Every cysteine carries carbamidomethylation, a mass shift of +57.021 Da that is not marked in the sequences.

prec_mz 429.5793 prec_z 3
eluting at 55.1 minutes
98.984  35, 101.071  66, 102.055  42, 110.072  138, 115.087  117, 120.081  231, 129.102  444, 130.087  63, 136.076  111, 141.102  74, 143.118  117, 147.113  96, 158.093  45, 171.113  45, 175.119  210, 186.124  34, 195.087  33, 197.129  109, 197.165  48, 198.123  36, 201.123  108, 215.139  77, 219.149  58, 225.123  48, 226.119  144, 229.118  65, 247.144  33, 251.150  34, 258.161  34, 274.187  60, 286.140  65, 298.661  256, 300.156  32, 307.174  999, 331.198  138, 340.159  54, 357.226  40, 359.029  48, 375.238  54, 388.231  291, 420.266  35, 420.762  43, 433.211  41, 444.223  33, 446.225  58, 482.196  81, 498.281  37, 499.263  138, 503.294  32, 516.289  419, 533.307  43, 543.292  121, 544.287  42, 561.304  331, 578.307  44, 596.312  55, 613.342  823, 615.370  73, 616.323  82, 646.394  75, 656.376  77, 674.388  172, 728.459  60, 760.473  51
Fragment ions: 175.12 (y1 +R), 274.19 (y2 +V), 388.23 (y3 +N), 516.29 (y4 +Q), 613.34 (y5 +P), 307.17 (y5^2+), 375.24 (b3 +KFV), 561.30 (b5 +EG), 674.39 (b6 +L), 158.09 (y1-17), 498.28 (y4-18), 499.26 (y4-17), 596.31 (y5-17), 298.66 (y5-17^2+), 258.16 (b2-18), 357.23 (b3-18), 543.29 (b5-18), 656.38 (b6-18), 533.31 (a5), 646.39 (a6), 143.12 (internal-GL-28), 171.11 (internal-GL), 198.12 (internal-PQ-28), 201.12 (internal-VE-28), 219.15 (internal-FV-28), 226.12 (internal-PQ), 229.12 (internal-VE), 247.14 (internal-FV), 286.14 (internal-VEG), 300.16 (internal-EGL), 340.16 (internal-PQN), 433.21 (internal-FVEG), 101.07 (Q immonium), 102.06 (E immonium), 120.08 (F immonium)
Proposed sequence: KFVEGLPQNVR (very high)
Mods: none
Formula: C58H95N17O16
Error: +1.4 ppm
Explained intensity: 70%
Bond coverage: 7 of 10
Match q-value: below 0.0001
Precursor neutral mass: 1285.716 Da

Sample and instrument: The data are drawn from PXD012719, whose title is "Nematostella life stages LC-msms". Species: Nematostella vectensis. Proteolysis: trypsin. Fragmentation: HCD; instrument: Q Exactive.